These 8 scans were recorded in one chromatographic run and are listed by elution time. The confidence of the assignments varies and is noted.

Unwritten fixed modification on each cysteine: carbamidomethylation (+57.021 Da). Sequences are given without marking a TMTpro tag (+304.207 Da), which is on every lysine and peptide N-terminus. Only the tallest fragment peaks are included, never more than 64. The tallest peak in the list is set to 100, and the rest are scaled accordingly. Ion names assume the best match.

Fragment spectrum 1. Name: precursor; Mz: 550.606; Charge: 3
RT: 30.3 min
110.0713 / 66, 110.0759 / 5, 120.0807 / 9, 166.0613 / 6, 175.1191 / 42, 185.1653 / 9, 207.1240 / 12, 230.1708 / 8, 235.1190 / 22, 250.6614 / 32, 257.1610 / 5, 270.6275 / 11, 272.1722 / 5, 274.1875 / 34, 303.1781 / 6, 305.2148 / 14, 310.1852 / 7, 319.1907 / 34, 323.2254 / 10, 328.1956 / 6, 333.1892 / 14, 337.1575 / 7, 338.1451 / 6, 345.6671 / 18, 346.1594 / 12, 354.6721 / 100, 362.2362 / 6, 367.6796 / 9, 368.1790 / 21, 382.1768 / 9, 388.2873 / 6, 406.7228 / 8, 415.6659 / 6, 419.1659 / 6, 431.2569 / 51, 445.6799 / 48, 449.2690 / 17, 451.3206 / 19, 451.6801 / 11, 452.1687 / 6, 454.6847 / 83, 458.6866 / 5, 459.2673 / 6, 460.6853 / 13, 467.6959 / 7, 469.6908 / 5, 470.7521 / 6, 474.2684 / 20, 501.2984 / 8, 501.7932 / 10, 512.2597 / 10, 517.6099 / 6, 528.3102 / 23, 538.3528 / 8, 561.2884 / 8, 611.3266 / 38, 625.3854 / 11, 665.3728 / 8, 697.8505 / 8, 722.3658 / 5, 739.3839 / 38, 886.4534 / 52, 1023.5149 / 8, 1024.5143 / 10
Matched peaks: {"imm H": 110.0713, "imm F": 120.0807, "y1": 175.1191, "internal-PH-28": 207.1240, "internal-PH": 235.1190, "y2-17": 257.1610, "y2": 274.1875, "tag ion": 305.2148, "b4-98^2": 333.1892, "internal-HAE": 338.1451, "b1": 362.2362, "b4^2": 382.1768, "b5-98^2": 406.7228, "b2-98": 431.2569, "b6-98^2": 470.7521, "y4": 474.2684, "y8^2": 512.2597, "parent-98^3": 517.6099, "b3-98": 528.3102, "y5": 611.3266, "b4-98": 665.3728, "y6": 739.3839, "y7": 886.4534, "y8": 1023.5149, "y8 iso1": 1024.5143}
Likeliest peptide: GS(+79.97)PHFQHAEVR selected as M+1
Confidence: confident, 99%
Protein: Angiomotin-like protein 2 (AMOTL2, Q9Y2J4) | Position in protein: 235-245

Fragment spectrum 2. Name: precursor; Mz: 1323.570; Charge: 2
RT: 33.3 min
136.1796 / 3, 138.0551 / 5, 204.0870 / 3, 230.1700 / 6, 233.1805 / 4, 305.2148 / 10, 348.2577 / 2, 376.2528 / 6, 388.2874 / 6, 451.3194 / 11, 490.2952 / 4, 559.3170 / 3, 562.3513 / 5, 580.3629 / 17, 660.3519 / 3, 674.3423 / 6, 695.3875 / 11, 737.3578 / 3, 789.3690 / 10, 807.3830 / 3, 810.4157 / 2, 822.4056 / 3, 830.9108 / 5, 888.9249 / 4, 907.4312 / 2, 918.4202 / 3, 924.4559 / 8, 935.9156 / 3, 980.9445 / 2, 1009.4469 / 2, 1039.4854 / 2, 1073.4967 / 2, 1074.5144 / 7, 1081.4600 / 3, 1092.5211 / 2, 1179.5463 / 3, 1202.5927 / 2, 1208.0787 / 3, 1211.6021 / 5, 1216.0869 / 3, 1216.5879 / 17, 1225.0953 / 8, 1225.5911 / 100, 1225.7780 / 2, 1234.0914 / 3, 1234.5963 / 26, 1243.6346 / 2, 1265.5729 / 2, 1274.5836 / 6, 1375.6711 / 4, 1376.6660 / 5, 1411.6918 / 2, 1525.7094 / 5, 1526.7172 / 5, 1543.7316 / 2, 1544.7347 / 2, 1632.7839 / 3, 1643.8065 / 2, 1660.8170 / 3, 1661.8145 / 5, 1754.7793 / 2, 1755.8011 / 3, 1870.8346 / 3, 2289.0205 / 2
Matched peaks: {"tag ion": 305.2148, "a1": 348.2577, "b1": 376.2528, "y1": 451.3194, "b2": 490.2952, "b3-98": 559.3170, "y2-18": 562.3513, "y2": 580.3629, "b4-98": 674.3423, "y3": 695.3875, "b5-98": 789.3690, "y4": 810.4157, "y12-98^2": 830.9108, "y5-17": 907.4312, "b6-98": 918.4202, "y5": 924.4559, "y6": 1039.4854, "b7-98": 1074.5144, "y8-98": 1179.5463, "y10-98": 1375.6711, "y10-98 iso1": 1376.6660, "y12-98": 1660.8170, "y12-98 iso1": 1661.8145}
Likeliest peptide: ANS(+79.97)DDERPVAS(+79.97)DNDDEK selected as M+1
Confidence: confident, 99%
Protein: RNA polymerase-associated protein LEO1 (LEO1, Q8WVC0) | Position in protein: 210-226

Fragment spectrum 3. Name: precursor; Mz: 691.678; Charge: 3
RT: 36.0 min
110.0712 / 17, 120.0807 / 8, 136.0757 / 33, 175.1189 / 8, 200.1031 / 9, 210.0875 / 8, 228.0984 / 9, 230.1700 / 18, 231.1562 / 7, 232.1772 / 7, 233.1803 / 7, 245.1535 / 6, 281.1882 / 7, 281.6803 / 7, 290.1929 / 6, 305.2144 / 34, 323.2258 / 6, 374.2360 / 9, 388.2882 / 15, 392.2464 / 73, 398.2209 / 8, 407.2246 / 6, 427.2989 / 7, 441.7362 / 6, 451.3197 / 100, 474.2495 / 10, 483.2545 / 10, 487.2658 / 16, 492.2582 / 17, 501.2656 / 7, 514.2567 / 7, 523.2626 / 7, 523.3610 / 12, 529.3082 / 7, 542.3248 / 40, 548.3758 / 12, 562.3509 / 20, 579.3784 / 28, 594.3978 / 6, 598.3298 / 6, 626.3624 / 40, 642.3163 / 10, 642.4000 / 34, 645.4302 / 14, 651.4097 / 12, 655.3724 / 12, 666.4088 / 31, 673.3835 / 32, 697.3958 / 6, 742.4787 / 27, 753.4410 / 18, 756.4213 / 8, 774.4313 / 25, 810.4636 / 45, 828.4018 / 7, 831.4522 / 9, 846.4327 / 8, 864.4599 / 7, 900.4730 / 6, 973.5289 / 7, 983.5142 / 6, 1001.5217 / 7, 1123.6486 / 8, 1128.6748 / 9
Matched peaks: {"imm Y": 136.0757, "y2-17^2": 281.6803, "y2^2": 290.1929, "tag ion": 305.2144, "b1": 392.2464, "y1": 451.3197, "y6^2": 487.2658, "y2-17": 562.3509, "y2": 579.3784, "b4-18": 655.3724, "y3": 666.4088, "b4": 673.3835, "y4": 753.4410, "b5-18": 756.4213, "b5": 774.4313, "y5": 810.4636, "b6": 831.4522, "b7-98": 900.4730, "y6": 973.5289, "b8-98": 1001.5217}
Likeliest peptide: SPPSTGS(+79.97)TYGSSQK selected as M+1
Confidence: probable, 90%
Lower-ranked matches: SPPSTGST(+79.97)YGSSQK selected as M+1 - unlikely, 5%
The peaks do not settle the modification site.
Protein: Thyroid hormone receptor-associated protein 3 (THRAP3, Q9Y2W1) | Position in protein: 320-333

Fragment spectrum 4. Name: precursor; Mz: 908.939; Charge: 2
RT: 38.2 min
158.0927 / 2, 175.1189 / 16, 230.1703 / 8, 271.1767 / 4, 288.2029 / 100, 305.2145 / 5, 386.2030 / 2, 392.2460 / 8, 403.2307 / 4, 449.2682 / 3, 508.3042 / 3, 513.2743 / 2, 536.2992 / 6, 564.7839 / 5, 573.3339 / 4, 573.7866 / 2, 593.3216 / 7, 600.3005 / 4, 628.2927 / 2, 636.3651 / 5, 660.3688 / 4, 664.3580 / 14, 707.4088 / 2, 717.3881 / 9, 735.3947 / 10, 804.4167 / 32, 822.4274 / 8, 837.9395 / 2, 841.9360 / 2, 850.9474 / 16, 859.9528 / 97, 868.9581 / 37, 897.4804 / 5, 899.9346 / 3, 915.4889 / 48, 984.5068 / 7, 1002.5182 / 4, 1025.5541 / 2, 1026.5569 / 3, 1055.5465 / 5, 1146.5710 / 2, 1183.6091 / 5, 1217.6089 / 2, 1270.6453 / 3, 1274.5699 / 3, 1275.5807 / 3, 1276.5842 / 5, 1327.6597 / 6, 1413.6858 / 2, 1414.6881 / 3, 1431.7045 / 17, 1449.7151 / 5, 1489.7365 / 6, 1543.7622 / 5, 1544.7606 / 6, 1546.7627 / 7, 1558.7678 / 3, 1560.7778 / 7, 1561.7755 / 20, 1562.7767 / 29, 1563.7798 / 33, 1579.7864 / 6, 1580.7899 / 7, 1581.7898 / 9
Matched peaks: {"y1-17": 158.0927, "y1": 175.1189, "y2-17": 271.1767, "y2": 288.2029, "tag ion": 305.2145, "y3-17": 386.2030, "b1": 392.2460, "y3": 403.2307, "b2": 449.2682, "a3": 508.3042, "b3": 536.2992, "y5": 573.3339, "b4": 593.3216, "a5": 636.3651, "y6": 660.3688, "b5": 664.3580, "y7": 717.3881, "b6": 735.3947, "b7-98": 804.4167, "parent-98^2": 859.9528, "y9-18": 897.4804, "parent-18^2": 899.9346, "y9": 915.4889, "y10-98": 984.5068, "b9-98": 1002.5182, "y11-98": 1055.5465, "b11-98": 1146.5710, "y13-98": 1183.6091, "b12-98": 1217.6089, "y14-98": 1270.6453, "y15-98": 1327.6597, "b14-98": 1431.7045}
Likeliest peptide: SGSGAAS(+79.97)PTGSAVDIR
Confidence: probable, 95%
Protein: Neuroblast differentiation-associated protein AHNAK (AHNAK, Q09666) | Position in protein: 210-225

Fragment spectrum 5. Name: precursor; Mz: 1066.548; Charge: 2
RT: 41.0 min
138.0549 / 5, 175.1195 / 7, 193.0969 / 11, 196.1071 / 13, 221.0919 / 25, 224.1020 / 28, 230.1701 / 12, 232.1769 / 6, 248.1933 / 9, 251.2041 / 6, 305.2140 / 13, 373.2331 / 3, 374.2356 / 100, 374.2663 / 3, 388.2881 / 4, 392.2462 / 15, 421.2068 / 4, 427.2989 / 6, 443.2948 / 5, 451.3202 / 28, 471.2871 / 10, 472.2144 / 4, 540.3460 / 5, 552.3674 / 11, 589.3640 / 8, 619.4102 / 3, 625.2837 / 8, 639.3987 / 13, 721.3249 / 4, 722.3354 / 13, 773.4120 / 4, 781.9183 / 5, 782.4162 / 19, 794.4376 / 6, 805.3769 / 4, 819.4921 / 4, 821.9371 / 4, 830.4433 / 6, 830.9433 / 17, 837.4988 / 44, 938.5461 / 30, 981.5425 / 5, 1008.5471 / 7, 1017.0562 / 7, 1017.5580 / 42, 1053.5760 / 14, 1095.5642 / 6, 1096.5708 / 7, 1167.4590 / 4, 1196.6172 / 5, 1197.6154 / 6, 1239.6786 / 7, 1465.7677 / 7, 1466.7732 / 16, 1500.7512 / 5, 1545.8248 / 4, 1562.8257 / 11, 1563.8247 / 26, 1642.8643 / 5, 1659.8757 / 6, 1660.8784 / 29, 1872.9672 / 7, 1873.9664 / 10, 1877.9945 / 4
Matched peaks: {"tag ion": 305.2140, "internal-PPPE": 421.2068, "y1": 451.3202, "b2-98": 471.2871, "b1": 472.2144, "y2": 552.3674, "internal-PPESVD": 625.2837, "y3": 639.3987, "y12-17^2": 773.4120, "y12^2": 781.9183, "y12^2 iso1": 782.4162, "b5-98": 794.4376, "y5-18": 819.4921, "y13-17^2": 821.9371, "y13^2": 830.4433, "y13^2 iso1": 830.9433, "y5": 837.4988, "y6": 938.5461, "parent-98^2": 1017.0562, "parent-98^2 iso1": 1017.5580, "y7": 1053.5760, "b8-98": 1095.5642, "b8-98 iso1": 1096.5708, "b9-98": 1196.6172, "b9-98 iso1": 1197.6154, "y9": 1239.6786, "y11": 1465.7677, "y11 iso1": 1466.7732, "y12": 1562.8257, "y12 iso1": 1563.8247, "y13-17": 1642.8643, "y13": 1659.8757, "y13 iso1": 1660.8784}
Likeliest peptide: S(+79.97)PPPESVDTPTSTK selected as M+1
Confidence: confident, 99%
Protein: Proliferation marker protein Ki-67 (MKI67, P46013) | Position in protein: 1131-1144

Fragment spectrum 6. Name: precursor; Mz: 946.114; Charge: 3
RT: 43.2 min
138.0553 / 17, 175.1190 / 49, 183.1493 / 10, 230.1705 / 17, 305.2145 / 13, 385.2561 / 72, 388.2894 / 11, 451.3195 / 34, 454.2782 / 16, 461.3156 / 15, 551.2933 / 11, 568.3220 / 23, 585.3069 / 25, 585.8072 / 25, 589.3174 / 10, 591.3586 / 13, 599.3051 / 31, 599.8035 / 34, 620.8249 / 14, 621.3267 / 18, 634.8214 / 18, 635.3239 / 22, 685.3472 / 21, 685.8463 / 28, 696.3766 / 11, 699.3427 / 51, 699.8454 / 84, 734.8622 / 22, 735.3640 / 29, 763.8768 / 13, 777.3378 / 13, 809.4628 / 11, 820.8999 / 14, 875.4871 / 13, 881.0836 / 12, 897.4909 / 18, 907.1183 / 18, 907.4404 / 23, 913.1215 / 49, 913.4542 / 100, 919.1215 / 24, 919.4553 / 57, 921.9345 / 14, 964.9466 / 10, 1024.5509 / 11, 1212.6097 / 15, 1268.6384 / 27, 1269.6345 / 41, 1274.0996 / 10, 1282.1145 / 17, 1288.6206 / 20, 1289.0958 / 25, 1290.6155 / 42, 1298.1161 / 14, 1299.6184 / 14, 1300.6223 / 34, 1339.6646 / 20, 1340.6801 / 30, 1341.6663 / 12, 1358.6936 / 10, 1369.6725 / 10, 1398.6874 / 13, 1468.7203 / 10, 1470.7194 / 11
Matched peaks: {"y1": 175.1190, "tag ion": 305.2145, "y3": 385.2561, "y4-98": 454.2782, "b1": 461.3156, "y5-98": 568.3220, "b2-17": 591.3586, "b8^2": 599.3051, "b8^2 iso1": 599.8035, "b9^2": 634.8214, "b9^2 iso1": 635.3239, "y6-98": 696.3766, "b10^2": 699.3427, "b10^2 iso1": 699.8454, "b11^2": 734.8622, "b11^2 iso1": 735.3640, "y7-98": 809.4628, "y7": 907.4404, "b9": 1268.6384, "b9 iso1": 1269.6345, "y14-98": 1339.6646, "b11": 1468.7203}
Likeliest peptide: RFPSTGSCAEAGGGSNSLQNS(+79.97)PIR selected as M+2
Confidence: likely, 80%
Lower-ranked matches: RFPSTGSCAEAGGGSN(+0.98)SLQNS(+79.97)PIR selected as M+1 - unlikely, 10%
Either deamidation, or the instrument picked a heavier isotope.
Protein: FERM domain-containing protein 4A (FRMD4A, Q9P2Q2) | Position in protein: 637-660

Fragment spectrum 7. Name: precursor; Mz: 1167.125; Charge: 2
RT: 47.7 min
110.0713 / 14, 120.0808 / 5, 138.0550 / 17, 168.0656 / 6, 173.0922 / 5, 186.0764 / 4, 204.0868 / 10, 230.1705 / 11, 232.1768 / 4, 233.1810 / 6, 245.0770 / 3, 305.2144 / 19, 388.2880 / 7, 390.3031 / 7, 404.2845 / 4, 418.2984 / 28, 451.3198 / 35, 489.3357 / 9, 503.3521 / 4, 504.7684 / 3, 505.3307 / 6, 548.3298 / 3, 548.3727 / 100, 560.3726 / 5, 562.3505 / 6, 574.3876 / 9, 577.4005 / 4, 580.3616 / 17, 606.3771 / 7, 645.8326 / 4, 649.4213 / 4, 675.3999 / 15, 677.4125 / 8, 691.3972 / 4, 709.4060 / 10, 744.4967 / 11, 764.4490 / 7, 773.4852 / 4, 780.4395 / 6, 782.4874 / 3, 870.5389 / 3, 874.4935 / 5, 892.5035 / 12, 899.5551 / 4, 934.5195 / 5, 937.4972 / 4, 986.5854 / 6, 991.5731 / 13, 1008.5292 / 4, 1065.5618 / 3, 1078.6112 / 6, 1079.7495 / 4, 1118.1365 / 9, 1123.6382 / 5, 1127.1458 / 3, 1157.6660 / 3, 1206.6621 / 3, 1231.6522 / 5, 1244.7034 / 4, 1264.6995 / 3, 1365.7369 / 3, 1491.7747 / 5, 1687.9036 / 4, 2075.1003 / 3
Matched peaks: {"internal-TA": 173.0922, "tag ion": 305.2144, "a1": 390.3031, "b1": 418.2984, "y1": 451.3198, "b2": 505.3307, "y2": 548.3727, "b3": 606.3771, "a4": 649.4213, "b4": 677.4125, "y4": 744.4967, "b5": 764.4490, "y6-98": 870.5389, "b6-18": 874.4935, "b6": 892.5035, "b7": 991.5731, "b8": 1078.6112, "b9": 1206.6621}
Likeliest peptide: ISTASQVSQGTGS(+79.97)PVPK selected as M+1
Confidence: probable, 90%
Lower-ranked matches: ISTASQVSQGT(+79.97)GSPVPK selected as M+1 - unlikely, 5%
The peaks do not settle the modification site.
Protein: YEATS domain-containing protein 2 (YEATS2, Q9ULM3) | Position in protein: 524-540

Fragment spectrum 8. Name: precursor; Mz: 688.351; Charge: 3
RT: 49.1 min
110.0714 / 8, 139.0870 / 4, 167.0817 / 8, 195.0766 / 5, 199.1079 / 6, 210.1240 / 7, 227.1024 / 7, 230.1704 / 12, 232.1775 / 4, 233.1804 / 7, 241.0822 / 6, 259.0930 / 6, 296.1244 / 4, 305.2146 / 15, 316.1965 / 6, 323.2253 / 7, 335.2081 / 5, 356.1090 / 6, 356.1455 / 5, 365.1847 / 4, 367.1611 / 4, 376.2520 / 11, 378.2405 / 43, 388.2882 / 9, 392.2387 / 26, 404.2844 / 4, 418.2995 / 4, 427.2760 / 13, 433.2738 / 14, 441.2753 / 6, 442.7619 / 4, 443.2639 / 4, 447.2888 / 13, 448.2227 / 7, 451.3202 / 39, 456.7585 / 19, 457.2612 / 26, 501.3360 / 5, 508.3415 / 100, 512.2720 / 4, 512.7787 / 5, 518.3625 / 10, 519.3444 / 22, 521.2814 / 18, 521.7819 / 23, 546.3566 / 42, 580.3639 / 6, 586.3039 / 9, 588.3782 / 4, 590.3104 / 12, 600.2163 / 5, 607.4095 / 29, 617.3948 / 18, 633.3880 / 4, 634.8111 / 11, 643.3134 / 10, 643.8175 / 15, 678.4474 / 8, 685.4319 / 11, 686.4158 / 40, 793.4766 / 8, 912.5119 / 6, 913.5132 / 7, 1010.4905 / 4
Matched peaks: {"internal-PE-28": 199.1079, "internal-PE": 227.1024, "internal-EE-18": 241.0822, "internal-EE": 259.0930, "tag ion": 305.2146, "internal-PEE": 356.1455, "b1": 376.2520, "b2": 433.2738, "y1": 451.3202, "y2": 508.3415, "a3": 518.3625, "b3": 546.3566, "internal-PEEED": 600.2163, "y3": 607.4095, "b4": 617.3948, "y4": 678.4474, "b5-98": 686.4158, "y5": 793.4766, "b7-98": 912.5119, "b7-98 iso1": 913.5132, "b7": 1010.4905}
Likeliest peptide: AGLAS(+79.97)PEEEDAVGK selected as M+2
Confidence: confident, 99%
Protein: Protein timeless homolog (TIMELESS, Q9UNS1) | Position in protein: 1145-1158

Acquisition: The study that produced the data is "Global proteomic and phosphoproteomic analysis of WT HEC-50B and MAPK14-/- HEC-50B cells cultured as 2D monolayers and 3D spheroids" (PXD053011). The sample analysed here came from Homo sapiens. Experimental condition: strain: HEC-50B; material: cells; time: 12 days culture; extract: phosphopeptides (Fe-NTA enrichment); mixed conditions: wild type and MAPK14 knockout, 2D monolayer and 3D spheroid; fraction: 1. Cleaved with trypsin. Acquisition details: instrument Orbitrap Exploris 480, fragmentation HCD.